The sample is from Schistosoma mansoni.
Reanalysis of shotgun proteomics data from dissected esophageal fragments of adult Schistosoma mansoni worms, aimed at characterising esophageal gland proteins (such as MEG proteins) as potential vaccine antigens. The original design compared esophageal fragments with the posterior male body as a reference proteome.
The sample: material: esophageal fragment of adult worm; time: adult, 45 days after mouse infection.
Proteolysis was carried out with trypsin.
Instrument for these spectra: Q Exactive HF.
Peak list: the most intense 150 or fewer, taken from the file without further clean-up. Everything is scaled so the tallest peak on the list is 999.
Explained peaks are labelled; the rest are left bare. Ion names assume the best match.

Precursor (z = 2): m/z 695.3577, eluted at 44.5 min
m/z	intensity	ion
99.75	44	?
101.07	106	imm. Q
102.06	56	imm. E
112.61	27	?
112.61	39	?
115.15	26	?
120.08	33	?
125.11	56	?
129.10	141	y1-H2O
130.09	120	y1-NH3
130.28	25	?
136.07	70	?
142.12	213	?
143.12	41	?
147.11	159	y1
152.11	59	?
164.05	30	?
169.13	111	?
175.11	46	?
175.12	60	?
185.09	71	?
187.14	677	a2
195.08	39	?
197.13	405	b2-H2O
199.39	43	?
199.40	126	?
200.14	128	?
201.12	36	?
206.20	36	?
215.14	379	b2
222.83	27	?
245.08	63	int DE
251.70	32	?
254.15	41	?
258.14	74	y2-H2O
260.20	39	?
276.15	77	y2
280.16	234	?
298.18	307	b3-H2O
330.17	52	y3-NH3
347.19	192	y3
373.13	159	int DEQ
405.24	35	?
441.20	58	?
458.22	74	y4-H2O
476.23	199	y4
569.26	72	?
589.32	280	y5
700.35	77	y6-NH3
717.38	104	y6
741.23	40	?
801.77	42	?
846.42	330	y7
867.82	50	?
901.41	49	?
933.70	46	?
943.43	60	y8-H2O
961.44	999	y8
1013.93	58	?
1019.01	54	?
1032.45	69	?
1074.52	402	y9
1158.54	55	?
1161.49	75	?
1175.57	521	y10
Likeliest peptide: LTTLDEQLEAEK
Probability: 99%
Alternative assignments: nothing close
Molecular formula: C59H100N14O24 | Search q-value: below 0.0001 | Neutral mass: 1388.701 Da | Order taken from the database: L1-T2